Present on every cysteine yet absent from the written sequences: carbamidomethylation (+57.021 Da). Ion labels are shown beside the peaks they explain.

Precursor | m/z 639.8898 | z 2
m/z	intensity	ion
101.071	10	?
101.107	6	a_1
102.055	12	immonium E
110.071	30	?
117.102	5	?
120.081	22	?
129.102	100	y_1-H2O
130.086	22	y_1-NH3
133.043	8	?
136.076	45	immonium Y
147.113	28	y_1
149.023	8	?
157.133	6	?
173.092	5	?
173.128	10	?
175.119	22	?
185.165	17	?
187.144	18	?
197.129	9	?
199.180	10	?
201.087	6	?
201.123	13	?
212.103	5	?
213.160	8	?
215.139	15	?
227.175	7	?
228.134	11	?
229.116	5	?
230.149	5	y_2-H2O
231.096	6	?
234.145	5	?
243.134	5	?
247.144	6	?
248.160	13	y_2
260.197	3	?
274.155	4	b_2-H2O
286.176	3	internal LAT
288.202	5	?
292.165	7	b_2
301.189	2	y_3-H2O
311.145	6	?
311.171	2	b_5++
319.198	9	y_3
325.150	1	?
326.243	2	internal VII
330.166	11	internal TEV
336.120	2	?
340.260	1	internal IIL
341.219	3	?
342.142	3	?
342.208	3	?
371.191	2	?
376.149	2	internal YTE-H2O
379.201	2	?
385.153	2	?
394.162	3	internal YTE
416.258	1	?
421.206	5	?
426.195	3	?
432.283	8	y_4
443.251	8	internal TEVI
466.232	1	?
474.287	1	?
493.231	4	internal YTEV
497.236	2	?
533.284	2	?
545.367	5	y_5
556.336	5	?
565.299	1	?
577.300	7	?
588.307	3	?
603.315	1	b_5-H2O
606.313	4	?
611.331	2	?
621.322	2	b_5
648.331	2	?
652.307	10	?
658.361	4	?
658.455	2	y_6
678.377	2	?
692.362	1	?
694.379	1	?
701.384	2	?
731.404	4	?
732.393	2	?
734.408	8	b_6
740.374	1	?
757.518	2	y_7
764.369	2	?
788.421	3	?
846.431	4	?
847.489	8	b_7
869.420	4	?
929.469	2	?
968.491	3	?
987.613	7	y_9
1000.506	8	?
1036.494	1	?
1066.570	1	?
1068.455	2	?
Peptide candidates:
#1 KYTEVIILATK | 0.99
Modified residues: none
Chemical formula: C60H103N13O17
Matched intensity: 45%
Neutral mass: 1277.765 Da

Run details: The material is from Schistosoma mansoni. Sample details: material: male posterior third (back end); time: adult, 45 days after mouse infection; sex: male. The peptides come from proteins digested with trypsin.